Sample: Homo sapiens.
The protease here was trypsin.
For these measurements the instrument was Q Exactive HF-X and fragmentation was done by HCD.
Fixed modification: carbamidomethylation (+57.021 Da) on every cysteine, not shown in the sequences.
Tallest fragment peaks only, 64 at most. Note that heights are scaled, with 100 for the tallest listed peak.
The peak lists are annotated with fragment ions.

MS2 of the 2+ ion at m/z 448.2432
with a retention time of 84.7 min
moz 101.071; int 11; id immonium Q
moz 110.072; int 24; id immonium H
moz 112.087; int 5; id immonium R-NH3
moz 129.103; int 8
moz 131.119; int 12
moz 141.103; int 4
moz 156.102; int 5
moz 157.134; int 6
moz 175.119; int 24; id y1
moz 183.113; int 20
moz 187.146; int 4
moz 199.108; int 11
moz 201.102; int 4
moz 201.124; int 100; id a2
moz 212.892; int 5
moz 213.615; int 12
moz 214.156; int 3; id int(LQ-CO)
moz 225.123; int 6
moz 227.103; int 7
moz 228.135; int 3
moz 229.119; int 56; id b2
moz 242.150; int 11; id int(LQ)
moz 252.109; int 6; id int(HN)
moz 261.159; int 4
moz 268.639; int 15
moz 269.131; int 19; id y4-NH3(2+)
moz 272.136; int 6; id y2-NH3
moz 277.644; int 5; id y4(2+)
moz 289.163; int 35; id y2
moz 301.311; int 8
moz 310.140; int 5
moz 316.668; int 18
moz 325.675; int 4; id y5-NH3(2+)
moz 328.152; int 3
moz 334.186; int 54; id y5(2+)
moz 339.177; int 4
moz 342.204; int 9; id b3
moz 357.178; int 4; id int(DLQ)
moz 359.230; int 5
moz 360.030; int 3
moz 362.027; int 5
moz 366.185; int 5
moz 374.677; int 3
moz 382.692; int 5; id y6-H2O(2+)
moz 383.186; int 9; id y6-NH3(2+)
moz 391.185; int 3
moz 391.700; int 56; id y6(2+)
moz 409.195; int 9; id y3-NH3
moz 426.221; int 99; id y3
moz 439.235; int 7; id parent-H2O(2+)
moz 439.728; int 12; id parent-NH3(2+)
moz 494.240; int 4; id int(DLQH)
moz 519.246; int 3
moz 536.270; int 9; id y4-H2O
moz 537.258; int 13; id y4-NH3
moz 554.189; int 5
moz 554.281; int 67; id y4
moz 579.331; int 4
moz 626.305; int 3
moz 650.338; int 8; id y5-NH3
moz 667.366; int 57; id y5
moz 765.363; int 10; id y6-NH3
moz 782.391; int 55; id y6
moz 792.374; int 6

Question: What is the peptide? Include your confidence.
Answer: LDLQHNR
How sure: high

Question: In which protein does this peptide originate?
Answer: Prolargin (PRELP, P51888), residues 200 to 206.

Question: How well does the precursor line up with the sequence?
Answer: Calculation gives m/z 448.2409, hence an error of +5.2 ppm.